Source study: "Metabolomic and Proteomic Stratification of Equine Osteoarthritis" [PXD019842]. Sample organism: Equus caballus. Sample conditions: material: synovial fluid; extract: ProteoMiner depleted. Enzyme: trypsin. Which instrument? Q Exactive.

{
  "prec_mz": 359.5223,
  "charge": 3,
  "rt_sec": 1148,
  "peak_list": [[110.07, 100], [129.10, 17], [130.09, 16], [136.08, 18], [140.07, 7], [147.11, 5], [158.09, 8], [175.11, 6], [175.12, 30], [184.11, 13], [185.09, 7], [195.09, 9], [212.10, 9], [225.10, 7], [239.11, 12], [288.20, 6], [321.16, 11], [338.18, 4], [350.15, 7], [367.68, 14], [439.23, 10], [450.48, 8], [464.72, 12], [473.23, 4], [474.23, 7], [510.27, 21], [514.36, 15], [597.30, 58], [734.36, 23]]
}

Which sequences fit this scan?
IQTHSATYR
Est. probability: 99%

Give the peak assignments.
y1 +R 175.12
y2 +Y 338.18
y3 +T 439.23
y4 +A 510.27
y5 +S 597.30
y6 +H 734.36
y6++ 367.68
y1-NH3 158.09
y2-NH3 321.16
y8-H2O++ 473.23
int HS 225.10
int TH 239.11
imm. H 110.07
imm. Y 136.08

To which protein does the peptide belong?
Coagulation factor XIII B chain (F13B, A0A9L0S2P1), residues 339 to 347.

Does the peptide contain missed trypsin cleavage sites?
None present.

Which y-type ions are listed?
y1, y2, y3, y4, y5 and y6.

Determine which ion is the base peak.
At m/z 110.07: imm. H, corresponding to the immonium ion of histidine.